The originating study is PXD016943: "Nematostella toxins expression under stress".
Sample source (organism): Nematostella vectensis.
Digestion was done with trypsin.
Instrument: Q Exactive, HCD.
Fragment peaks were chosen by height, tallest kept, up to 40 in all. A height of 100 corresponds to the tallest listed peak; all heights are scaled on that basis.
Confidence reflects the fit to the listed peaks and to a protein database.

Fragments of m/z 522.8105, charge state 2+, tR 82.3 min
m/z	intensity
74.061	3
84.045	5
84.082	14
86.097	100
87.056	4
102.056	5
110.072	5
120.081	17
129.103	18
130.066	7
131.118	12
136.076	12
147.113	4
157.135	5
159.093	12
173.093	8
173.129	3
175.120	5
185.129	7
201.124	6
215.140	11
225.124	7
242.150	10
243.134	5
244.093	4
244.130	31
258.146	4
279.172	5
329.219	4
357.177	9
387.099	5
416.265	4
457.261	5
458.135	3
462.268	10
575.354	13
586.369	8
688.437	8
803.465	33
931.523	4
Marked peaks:
mz,ion
175.120,y1
462.268,y4
575.354,y5
688.437,y6
803.465,y7
931.523,y8
242.150,b2
357.177,b3
279.172,y5-H2O++
457.261,y8-H2O++
225.124,b2-NH3
173.129,int IS-CO
201.124,int IS
244.093,int QD
84.045,Q-NH3 immonium
86.097,L/I immonium
Candidate: IQDIISSIR
Probability: 0.99
Chemical formula: C45H81N13O15; Error: +8.5 ppm; Share of listed intensity explained: 52%; Protein match: Protein transport protein Sec24C (NEMVEDRAFT_v1g103120, A7S3D9); Neutral mass: 1043.606 Da; Residues the ladder does not order: S6-I8